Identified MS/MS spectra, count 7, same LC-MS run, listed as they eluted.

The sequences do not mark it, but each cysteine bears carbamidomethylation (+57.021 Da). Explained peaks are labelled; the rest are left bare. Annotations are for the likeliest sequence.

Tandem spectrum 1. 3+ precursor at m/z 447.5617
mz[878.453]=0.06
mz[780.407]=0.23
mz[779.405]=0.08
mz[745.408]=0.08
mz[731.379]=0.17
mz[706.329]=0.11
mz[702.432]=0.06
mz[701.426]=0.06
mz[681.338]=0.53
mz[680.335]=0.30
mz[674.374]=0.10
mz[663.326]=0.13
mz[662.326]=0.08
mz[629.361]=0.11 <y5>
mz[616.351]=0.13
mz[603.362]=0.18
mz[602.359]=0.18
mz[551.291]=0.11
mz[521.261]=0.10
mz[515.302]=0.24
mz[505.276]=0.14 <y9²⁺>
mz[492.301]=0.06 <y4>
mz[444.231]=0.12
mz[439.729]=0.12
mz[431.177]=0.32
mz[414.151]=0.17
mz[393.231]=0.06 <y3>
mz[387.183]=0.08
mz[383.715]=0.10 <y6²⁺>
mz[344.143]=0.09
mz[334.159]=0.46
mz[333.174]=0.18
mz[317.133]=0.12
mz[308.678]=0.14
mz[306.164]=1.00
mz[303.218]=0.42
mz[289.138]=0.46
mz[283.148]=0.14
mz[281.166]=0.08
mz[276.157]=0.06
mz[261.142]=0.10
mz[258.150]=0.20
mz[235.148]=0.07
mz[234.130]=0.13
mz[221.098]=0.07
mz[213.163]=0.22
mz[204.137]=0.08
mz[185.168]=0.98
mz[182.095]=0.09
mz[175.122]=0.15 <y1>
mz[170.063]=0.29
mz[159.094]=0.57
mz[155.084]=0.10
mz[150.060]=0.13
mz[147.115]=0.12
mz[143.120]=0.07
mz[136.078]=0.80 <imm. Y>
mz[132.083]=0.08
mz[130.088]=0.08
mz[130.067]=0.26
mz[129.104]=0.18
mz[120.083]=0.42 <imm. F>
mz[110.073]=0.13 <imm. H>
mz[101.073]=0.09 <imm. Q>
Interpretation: [Gln->pyro-Glu]-QGYGSVHHVAFR
P(correct): 0.99
Calculated monoisotopic mass: 1339.6422 Da
Bond coverage: 6 of 11
Measured neutral mass: 1339.663 Da

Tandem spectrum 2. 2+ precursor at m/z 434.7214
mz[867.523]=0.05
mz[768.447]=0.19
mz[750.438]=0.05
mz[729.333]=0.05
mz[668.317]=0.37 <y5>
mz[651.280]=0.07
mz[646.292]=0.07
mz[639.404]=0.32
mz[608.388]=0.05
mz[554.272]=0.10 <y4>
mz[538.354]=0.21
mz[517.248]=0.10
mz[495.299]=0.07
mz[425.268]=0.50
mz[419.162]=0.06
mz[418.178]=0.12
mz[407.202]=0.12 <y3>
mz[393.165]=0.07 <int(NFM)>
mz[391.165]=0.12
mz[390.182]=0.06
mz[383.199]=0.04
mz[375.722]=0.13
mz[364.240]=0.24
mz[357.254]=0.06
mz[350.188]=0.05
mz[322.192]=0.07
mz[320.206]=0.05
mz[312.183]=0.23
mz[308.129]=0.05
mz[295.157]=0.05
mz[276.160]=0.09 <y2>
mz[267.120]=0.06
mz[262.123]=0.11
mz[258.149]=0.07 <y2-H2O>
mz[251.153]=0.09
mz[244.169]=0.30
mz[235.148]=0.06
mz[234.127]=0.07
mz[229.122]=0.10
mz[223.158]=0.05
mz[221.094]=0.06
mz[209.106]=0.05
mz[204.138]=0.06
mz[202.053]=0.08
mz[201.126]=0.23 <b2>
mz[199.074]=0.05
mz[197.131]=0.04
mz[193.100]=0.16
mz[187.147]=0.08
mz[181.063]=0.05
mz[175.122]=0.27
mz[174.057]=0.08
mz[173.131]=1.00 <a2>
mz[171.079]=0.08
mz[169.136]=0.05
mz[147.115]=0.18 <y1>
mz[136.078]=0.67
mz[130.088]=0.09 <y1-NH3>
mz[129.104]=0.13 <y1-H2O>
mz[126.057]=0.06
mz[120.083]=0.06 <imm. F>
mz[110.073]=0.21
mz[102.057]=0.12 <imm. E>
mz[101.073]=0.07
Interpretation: SLNFMEK
P(correct): 0.99
Calculated monoisotopic mass: 867.4160 Da
Bond coverage: 5 of 6
Measured neutral mass: 867.428 Da

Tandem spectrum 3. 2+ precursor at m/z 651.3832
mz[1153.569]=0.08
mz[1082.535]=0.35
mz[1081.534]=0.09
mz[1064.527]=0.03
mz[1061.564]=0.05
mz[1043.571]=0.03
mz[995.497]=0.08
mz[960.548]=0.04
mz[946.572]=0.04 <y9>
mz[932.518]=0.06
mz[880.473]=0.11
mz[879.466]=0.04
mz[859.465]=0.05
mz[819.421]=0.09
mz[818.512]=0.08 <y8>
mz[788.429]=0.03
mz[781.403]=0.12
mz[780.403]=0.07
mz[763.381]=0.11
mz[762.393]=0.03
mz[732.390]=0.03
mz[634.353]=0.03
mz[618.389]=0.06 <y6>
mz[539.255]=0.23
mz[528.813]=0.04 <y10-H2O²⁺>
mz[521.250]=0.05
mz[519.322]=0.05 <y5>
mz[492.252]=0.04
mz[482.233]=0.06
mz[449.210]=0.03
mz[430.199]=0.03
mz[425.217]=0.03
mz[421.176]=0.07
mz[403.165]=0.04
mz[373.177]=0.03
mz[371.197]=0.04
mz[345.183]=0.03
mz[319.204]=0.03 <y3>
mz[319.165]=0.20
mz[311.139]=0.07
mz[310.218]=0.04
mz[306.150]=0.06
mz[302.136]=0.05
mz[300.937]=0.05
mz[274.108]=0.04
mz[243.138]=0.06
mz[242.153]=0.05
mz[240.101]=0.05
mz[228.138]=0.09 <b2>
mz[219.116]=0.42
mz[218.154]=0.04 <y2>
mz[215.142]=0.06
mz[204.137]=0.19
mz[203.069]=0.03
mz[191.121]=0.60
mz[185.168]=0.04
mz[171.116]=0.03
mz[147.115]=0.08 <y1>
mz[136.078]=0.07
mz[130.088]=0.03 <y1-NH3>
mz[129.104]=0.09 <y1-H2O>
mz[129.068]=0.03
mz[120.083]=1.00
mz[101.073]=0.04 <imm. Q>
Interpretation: LNQQSIVSITAK
P(correct): 0.90
Calculated monoisotopic mass: 1300.7351 Da
Bond coverage: 8 of 11
Measured neutral mass: 1300.752 Da

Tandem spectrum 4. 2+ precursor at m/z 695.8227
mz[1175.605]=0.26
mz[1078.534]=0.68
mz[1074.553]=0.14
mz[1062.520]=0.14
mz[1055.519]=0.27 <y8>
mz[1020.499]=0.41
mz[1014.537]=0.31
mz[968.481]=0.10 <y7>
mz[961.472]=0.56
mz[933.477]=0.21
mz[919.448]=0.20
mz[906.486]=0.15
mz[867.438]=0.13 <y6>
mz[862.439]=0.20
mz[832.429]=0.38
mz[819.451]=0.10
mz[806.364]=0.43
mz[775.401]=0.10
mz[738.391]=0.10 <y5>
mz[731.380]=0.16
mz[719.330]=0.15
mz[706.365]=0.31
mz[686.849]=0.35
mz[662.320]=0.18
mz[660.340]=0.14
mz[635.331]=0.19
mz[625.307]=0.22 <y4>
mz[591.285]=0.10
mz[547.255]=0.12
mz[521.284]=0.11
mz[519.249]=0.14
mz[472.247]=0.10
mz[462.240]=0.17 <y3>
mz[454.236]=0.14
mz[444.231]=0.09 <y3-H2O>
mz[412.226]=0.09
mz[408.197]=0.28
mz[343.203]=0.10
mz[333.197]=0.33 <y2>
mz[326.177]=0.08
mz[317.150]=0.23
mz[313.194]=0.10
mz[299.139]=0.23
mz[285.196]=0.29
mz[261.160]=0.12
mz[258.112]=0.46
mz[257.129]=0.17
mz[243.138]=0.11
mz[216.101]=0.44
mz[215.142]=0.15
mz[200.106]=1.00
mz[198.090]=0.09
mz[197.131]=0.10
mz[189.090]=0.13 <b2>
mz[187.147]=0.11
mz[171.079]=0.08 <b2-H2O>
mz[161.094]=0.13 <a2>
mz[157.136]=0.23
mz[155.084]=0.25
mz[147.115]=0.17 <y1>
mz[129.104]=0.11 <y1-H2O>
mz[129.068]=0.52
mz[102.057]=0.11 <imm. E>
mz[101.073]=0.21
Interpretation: STM[Oxidation]STEIYEWK
P(correct): 0.90
Calculated monoisotopic mass: 1389.6122 Da
Bond coverage: 9 of 10
Measured neutral mass: 1389.631 Da
Further peaks fit a co-eluting peptide: GAEITISAEGADEK [z=2] - b2 129.07, b3 258.11, b5 472.25, y5 519.25, y7 719.33, y8 806.36, y9 919.45, y10 1020.50

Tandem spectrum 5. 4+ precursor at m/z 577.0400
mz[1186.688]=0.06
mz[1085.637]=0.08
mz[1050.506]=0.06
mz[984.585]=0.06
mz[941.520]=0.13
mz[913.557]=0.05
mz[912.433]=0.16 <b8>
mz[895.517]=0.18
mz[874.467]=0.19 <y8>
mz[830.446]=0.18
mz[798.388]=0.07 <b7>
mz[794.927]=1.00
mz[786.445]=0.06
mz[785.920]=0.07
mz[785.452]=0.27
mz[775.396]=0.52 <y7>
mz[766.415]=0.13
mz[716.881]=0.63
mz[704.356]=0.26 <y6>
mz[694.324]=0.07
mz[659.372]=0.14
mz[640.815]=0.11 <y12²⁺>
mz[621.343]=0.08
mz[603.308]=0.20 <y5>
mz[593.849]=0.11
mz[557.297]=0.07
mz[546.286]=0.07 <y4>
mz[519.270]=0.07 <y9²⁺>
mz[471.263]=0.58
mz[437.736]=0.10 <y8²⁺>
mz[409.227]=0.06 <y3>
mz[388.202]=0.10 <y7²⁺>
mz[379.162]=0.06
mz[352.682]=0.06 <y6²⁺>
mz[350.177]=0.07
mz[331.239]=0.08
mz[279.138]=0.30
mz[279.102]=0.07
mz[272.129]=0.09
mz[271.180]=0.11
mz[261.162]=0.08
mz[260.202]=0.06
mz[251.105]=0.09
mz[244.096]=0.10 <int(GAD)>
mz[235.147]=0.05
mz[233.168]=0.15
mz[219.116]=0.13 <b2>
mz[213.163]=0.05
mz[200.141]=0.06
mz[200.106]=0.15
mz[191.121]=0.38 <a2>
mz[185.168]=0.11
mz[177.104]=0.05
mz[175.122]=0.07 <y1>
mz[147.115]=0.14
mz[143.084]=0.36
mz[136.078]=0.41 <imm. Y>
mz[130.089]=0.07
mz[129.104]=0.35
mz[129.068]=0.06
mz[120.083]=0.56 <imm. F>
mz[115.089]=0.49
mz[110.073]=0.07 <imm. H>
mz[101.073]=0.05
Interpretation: AFLEHAENLGADYVATGHYAR
P(correct): 0.99
Calculated monoisotopic mass: 2304.0923 Da
Bond coverage: 12 of 20
Measured neutral mass: 2304.131 Da
Further peaks fit a co-eluting peptide: AAGVDMTTAKPIEDALK [z=3] - b2 143.08, y1 147.12, b3 200.11, y2 260.20, y3 331.24, y7 785.45, y9 984.59, y10 1085.64, y11 1186.69

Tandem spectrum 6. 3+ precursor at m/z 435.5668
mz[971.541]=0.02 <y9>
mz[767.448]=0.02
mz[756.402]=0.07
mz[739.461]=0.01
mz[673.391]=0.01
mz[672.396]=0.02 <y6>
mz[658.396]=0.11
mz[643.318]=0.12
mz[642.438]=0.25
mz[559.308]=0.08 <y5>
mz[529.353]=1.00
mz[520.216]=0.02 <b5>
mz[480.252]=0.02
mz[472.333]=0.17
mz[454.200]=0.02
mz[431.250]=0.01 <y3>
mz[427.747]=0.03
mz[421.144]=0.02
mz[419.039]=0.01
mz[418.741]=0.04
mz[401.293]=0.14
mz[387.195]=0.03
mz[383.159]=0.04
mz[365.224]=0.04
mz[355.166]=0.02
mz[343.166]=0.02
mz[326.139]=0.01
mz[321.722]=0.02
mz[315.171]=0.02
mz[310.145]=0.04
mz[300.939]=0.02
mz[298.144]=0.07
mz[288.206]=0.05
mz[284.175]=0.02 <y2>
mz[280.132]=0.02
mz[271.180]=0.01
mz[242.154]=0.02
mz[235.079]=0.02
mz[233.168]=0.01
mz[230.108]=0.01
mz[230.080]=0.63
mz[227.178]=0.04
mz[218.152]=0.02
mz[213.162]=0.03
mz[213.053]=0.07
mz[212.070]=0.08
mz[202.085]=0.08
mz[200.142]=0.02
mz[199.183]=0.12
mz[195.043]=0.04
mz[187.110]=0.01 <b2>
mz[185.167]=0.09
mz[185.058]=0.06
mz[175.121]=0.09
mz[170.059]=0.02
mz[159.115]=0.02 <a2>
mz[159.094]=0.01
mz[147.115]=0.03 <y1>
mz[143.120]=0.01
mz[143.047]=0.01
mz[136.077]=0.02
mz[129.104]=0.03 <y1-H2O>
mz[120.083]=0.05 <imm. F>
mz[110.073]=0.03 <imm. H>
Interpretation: VSM[Oxidation]ADLLGAFHK
P(correct): 0.90
Calculated monoisotopic mass: 1303.6595 Da
Bond coverage: 8 of 11
Measured neutral mass: 1303.679 Da

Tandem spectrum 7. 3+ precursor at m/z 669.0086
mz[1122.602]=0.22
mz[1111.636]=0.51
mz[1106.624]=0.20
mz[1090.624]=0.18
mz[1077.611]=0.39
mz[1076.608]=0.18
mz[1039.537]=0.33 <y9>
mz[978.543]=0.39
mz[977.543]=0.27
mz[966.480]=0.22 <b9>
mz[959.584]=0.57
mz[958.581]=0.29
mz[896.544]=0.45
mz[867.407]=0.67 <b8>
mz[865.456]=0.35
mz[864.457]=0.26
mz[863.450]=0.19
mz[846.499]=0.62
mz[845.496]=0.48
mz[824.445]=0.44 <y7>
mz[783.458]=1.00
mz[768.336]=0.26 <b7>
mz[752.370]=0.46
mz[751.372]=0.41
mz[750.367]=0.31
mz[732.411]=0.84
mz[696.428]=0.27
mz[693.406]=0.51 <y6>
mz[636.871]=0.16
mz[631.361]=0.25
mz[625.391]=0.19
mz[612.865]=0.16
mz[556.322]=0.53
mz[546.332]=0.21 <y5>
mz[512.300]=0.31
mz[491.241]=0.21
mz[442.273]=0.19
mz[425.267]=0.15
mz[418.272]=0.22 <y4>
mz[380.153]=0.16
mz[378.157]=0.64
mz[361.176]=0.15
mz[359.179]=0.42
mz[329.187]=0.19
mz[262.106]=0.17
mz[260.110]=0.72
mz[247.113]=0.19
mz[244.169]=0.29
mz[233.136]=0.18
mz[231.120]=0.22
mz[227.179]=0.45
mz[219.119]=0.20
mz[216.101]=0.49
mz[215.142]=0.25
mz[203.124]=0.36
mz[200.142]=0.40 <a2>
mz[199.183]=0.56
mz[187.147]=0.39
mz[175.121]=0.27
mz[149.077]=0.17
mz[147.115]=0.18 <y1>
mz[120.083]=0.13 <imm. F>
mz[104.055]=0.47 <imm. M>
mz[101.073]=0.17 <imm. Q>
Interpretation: NINSHSDVVSQMFQGTIK
P(correct): 0.90
Calculated monoisotopic mass: 2003.9735 Da
Bond coverage: 8 of 17
Measured neutral mass: 2004.004 Da
Further peaks fit a co-eluting peptide: LLSQLSALSHIR [z=2] - y1 175.12, b2 227.18, y3 425.27, b4 442.27, y4 512.30, y5 625.39, y6 696.43, y7 783.46, y8 896.54, y10 1111.64

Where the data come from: The peptides result from digestion with trypsin. Fragmentation was carried out by HCD, with Q Exactive HF-X as the instrument.